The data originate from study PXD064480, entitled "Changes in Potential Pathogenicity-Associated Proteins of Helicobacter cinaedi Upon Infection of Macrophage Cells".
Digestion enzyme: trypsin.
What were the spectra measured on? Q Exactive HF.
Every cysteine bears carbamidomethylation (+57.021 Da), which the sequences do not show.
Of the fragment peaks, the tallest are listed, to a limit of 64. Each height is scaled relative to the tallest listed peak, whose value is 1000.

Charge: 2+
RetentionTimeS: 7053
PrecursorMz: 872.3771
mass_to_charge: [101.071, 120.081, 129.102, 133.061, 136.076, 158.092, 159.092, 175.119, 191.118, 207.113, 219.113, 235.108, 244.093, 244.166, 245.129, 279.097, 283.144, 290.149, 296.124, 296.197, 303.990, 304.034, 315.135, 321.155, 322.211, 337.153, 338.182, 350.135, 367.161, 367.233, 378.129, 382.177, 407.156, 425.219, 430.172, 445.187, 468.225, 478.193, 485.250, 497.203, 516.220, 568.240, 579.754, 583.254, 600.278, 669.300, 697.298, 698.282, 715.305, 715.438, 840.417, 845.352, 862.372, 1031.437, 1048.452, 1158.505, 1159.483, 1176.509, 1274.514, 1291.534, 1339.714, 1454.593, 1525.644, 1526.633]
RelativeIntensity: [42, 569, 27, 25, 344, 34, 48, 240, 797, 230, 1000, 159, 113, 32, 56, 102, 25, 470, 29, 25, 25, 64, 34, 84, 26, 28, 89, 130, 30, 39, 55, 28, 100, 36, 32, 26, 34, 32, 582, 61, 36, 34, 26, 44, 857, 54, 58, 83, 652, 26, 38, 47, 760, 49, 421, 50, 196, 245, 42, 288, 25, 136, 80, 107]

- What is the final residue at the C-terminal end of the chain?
  R, arginine.

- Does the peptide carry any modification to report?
  Yes - deamidation on N9.

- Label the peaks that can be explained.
  101.07  imm. Q
120.08  imm. F
136.08  imm. Y
158.09  y1-NH3
159.09  imm. W
175.12  y1
191.12  a2
207.11  int(AY-CO)
219.11  b2
235.11  int(AY)
244.09  int(DQ)
279.10  int(YD)
290.15  b3
321.16  y2-NH3
338.18  y2
350.14  int(AYD)
378.13  int(FN(+0.98)D)
382.18  int(FAY)
407.16  int(YDQ)
430.17  int(DQW)
468.23  y3-NH3
478.19  int(AYDQ)
485.25  y3
497.20  int(FAYD)
516.22  y7-NH3^2
568.24  b5
579.75  y8-H2O^2
583.25  y4-NH3
600.28  y4
697.30  y5-H2O
698.28  y5-NH3
715.31  y5
845.35  y6-NH3
862.37  y6
1048.45  y7
1158.51  y8-H2O
1159.48  y8-NH3
1176.51  y8
1274.51  y9-NH3
1291.53  y9
1454.59  y10
1525.64  y11

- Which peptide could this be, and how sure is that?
  AFAYDQWFN(+0.98)DFYR
Certainty: confident

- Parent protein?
  Outer membrane protein (HCBAA847_1840, A0AAI8QHQ9), residues 177 to 189.